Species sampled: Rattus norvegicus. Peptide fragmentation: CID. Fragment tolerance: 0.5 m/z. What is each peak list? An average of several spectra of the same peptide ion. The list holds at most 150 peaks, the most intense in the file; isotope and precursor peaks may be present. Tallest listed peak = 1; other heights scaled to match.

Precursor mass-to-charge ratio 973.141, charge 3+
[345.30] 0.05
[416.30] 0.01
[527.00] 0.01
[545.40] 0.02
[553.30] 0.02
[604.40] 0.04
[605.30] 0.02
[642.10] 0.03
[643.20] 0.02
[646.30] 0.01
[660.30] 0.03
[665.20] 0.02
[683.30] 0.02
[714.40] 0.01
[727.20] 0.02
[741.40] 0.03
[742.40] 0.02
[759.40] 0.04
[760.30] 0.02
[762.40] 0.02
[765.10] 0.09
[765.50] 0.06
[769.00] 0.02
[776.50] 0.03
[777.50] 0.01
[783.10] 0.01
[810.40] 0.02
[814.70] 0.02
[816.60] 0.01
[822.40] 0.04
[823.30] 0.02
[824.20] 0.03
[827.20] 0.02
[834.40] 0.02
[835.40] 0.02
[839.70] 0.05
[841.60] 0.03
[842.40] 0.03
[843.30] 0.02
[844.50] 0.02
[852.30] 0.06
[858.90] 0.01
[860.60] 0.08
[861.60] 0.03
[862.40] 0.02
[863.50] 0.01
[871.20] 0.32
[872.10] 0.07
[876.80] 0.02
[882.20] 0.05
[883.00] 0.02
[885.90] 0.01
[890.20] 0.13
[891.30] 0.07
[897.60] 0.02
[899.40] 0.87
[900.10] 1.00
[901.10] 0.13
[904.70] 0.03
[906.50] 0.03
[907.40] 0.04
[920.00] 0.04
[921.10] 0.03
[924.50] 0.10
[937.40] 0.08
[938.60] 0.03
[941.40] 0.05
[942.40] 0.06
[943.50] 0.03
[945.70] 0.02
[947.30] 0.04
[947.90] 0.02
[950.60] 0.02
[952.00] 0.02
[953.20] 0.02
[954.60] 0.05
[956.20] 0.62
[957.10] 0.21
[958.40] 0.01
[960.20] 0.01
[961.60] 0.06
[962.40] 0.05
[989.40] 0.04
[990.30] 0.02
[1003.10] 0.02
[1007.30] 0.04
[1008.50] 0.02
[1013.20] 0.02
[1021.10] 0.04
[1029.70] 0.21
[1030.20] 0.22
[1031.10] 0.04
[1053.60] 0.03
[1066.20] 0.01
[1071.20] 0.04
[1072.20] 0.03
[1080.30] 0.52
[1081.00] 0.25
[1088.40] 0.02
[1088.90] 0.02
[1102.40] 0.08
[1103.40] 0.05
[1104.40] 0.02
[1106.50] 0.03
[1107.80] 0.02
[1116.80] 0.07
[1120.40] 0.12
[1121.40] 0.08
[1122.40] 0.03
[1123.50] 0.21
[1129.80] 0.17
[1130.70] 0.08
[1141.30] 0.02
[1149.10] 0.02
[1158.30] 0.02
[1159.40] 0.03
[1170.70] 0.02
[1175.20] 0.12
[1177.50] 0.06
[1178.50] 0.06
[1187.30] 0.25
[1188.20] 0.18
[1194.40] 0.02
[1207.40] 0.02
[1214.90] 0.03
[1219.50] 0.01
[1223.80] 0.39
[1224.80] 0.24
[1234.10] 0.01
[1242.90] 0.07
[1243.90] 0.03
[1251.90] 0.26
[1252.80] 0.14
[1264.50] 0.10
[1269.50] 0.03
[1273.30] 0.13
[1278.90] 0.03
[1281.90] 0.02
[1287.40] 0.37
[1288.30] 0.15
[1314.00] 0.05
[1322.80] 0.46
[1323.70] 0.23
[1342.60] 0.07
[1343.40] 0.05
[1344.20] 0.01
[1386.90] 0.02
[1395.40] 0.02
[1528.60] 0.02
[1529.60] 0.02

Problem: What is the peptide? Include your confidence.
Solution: C[Carbamidomethyl]LAAEDVTFIGPDTHAIQAMGDKIESK
Chance of being right: 99%
Close rivals: none

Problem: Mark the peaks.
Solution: 604.40 -> y5, 605.30 -> y5 isotope, 660.30 -> b6, 765.10 -> y14^2+, 776.50 -> y7, 777.50 -> y7 isotope, 822.40 -> y15^2+, 842.40 -> b8-18, 871.20 -> y16^2+, 899.40 -> y17^2+, 906.50 -> b17^2+, 907.40 -> y8, 924.50 -> b26^3+, 956.20 -> y18^2+, 989.40 -> b9-18, 990.30 -> b9-18 isotope, 1029.70 -> y19^2+, 1080.30 -> y20^2+, 1102.40 -> b10-18, 1103.40 -> b10-18 isotope, 1106.50 -> y10, 1120.40 -> b10, 1121.40 -> b10 isotope, 1129.80 -> y21^2+, 1177.50 -> b11, 1187.30 -> y22^2+, 1251.90 -> y23^2+, 1287.40 -> y24^2+, 1322.80 -> y25^2+

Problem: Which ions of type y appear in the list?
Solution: y5, y7, y8, y10, y14, y15, y16, y17, y18, y19, y20, y21, y22, y23, y24 and y25.